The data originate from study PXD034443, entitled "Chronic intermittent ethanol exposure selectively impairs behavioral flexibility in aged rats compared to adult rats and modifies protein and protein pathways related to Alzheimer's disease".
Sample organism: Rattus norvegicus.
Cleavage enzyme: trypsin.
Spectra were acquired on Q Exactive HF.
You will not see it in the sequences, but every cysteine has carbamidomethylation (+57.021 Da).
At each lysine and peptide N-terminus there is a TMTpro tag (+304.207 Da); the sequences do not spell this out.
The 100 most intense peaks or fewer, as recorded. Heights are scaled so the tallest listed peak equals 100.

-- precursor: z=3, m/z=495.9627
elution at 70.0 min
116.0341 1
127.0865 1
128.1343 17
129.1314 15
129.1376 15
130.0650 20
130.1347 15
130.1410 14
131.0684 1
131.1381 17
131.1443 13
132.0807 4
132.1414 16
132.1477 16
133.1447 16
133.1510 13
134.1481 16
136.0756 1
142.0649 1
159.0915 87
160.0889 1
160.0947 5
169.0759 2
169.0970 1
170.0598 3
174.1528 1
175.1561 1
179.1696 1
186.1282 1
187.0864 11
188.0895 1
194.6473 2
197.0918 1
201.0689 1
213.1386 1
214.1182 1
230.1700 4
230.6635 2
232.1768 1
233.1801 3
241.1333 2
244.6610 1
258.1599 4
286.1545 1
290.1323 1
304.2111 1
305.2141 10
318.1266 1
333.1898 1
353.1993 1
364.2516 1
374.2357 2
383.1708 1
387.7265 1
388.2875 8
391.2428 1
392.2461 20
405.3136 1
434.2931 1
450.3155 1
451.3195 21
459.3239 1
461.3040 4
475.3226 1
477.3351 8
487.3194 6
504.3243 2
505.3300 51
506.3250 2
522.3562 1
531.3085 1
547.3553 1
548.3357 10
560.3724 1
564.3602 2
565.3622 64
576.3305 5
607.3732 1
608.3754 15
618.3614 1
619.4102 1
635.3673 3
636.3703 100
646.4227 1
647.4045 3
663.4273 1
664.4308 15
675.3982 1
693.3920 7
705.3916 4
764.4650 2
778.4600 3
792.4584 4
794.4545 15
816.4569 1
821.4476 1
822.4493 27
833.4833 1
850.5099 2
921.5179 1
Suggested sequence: SLMWVNK, secure, 99%
Mass error: -0.5 ppm
Matched intensity: 84%
Order not shown by the fragments: none
Annotated peaks: tag reporter = 128.1343 | tag reporter = 129.1314 | tag reporter = 129.1376 | tag reporter = 130.1347 | tag reporter = 130.1410 | tag reporter = 131.1381 | tag reporter = 131.1443 | tag reporter = 132.1414 | tag reporter = 132.1477 | tag reporter = 133.1447 | tag reporter = 133.1510 | tag reporter = 134.1481 | immonium W = 159.0915 | immonium W M+1 = 160.0947 | internal VN = 214.1182 | internal WV-CO = 258.1599 | internal WV = 286.1545 | internal MW-CO = 290.1323 | cleaved tag = 305.2141 | internal MW = 318.1266 | a1 = 364.2516 | b1 = 392.2461 | y1-NH3 = 434.2931 | y1 = 451.3195 | a2 = 477.3351 | b2-H2O = 487.3194 | b2 = 505.3300 | y2-H2O = 547.3553 | y2-NH3 = 548.3357 | y2 = 565.3622 | a3 = 608.3754 | b3-H2O = 618.3614 | b3 = 636.3703 | y3-H2O = 646.4227 | y3-NH3 = 647.4045 | y3 = 664.4308 | a4 = 794.4545 | b4 = 822.4493 | y4-NH3 = 833.4833 | y4 = 850.5099 | b5 = 921.5179